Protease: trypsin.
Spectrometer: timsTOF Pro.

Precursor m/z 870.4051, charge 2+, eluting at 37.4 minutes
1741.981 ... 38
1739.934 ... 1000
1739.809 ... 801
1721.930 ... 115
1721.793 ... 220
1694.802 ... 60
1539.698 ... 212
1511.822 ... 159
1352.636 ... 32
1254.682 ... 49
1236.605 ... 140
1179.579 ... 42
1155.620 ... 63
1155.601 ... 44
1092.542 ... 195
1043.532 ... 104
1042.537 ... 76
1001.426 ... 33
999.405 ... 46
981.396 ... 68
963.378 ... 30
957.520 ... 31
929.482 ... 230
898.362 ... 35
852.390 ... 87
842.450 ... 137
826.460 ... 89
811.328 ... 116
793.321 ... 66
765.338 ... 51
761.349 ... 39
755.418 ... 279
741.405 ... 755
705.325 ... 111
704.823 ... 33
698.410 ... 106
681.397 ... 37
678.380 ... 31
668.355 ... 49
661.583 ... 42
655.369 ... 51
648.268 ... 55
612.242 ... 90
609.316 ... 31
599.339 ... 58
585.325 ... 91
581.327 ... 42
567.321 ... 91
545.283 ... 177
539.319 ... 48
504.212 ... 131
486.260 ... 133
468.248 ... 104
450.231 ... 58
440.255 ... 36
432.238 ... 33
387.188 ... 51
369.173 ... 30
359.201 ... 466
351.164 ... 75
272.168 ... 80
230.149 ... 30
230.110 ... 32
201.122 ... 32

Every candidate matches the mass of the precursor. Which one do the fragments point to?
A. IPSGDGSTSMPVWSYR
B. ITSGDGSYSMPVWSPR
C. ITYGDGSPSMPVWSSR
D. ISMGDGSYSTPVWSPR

D (ISMGDGSYSTPVWSPR). How many b and y ions match? 1 for A, 5 for B, 0 for C and 17 for D.

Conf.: high, 99%
Fragment matches: b2 201.122, y2 272.168, y3 359.201, b5 504.212, y4 545.283, b7 648.268, y13²⁺ 704.823, y6 741.405, y14-H2O²⁺ 761.349, b8-H2O 793.321, b8 811.328, y7 842.450, b9 898.362, y8 929.482, b10-H2O 981.396, b10 999.405, y9 1092.542, y10 1179.579, y11 1236.605, y14 1539.698, parent 1739.809
Another precursor seems to contribute: EVGTVVISEAPGGLHFK, charge 2, m/z 870.47; its peaks: b4 387.188, b6 585.325, b7 698.410, y7 755.418, y8 826.460, y11 1155.620, y12 1254.682, y15 1511.822